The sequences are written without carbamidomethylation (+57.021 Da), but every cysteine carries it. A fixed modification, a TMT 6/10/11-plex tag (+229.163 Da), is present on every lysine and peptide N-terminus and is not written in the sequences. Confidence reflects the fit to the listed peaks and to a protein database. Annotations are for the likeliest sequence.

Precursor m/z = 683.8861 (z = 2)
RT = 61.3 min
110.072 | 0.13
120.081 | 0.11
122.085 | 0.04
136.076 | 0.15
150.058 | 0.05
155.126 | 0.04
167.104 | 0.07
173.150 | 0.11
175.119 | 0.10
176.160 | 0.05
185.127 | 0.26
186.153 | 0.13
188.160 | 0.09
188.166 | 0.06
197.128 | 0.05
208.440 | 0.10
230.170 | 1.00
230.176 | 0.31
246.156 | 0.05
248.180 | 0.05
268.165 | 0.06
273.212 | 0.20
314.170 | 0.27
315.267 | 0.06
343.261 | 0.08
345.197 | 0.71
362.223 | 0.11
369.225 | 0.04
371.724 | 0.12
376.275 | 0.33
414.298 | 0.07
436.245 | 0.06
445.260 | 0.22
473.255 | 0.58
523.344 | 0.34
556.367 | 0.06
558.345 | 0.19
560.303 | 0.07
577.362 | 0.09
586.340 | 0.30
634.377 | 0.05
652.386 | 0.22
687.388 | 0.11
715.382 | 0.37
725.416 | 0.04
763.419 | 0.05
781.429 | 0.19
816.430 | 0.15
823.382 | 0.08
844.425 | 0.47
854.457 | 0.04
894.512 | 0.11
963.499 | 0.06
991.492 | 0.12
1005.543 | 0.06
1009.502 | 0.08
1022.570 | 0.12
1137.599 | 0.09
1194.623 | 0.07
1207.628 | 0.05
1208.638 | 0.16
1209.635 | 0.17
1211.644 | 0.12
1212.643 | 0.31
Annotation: y1 at 376.275, y2 at 523.344, y3 at 652.386, y4 at 781.429, y5 at 894.512, y6 at 1022.570, b1 at 345.197, b2 at 473.255, b3 at 586.340, b4 at 715.382, b5 at 844.425, b6 at 991.492, y3-H2O at 634.377, y4-H2O at 763.419, y6-NH3 at 1005.543, a2 at 445.260, a3 at 558.345, a4 at 687.388, a5 at 816.430, a6 at 963.499, imm(F) at 120.081, cleaved tag at 230.170
Proposed sequence: DQLEEFK - 50% or DQIEEFK - 50%
Neutral mass: 1365.758 Da

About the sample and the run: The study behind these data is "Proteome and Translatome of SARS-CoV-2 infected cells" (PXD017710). The sample material stems from Homo sapiens. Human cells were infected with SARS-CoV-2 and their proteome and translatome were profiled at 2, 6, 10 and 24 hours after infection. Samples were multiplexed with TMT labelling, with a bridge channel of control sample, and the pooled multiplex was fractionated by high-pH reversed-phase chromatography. Recorded for this sample: run type: fraction series; material: cells; fraction: 2. The peptides come from proteins digested with trypsin. Peptides were fragmented with HCD and the spectra were recorded on Q Exactive HF.